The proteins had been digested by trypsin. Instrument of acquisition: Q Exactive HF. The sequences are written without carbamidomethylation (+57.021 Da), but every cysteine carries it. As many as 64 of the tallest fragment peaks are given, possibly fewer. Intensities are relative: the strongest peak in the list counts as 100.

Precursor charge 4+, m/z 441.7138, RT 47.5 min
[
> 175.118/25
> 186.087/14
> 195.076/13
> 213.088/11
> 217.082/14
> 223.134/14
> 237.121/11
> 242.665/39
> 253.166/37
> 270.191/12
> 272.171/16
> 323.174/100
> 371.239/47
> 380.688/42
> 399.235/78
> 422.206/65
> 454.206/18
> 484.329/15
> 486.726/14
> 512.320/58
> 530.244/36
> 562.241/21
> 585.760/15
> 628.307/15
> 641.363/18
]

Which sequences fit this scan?
1. IRELESEM[Oxidation]DAENRR, 99%

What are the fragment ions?
175.118 y1
217.082 int ES
223.134 y3^2
253.166 b2-NH3
270.191 b2
323.174 y5^2
371.239 a3
380.688 y6^2
399.235 b3
422.206 y7-CH4SO^2
454.206 y7^2
512.320 b4
530.244 y9-CH4SO^2
562.241 y9^2
628.307 y5-NH3
641.363 b5